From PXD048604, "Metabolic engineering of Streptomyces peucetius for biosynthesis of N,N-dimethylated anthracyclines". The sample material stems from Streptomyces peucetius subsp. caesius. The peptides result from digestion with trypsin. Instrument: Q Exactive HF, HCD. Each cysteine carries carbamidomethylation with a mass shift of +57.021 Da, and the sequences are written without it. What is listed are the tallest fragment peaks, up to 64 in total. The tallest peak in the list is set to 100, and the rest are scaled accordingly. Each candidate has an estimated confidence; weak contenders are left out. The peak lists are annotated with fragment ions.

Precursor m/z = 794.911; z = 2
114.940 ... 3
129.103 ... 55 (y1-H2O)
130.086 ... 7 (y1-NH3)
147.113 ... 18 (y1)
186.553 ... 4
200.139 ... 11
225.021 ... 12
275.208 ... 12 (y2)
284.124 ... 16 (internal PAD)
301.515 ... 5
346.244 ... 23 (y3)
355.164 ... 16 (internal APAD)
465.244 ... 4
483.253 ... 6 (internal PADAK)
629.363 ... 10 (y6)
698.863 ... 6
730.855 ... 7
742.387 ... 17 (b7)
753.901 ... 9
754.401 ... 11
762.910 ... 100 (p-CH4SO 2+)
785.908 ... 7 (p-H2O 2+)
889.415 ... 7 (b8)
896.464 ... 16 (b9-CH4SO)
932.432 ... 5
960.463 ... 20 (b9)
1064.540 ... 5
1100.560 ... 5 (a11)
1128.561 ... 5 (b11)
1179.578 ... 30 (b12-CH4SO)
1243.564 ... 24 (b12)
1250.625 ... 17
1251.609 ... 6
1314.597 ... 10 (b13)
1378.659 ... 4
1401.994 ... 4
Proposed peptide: RLTGNAEM[Oxidation]APADAKK
Confidence in the match: 0.99
Elemental formula: C65H113N21O23S | Monoisotopic mass: 1587.8039 Da | Bonds covered: 7 of 14 | Measured neutral mass: 1587.807 Da | Order not fixed by the main ion series: R1-E7, P10-A11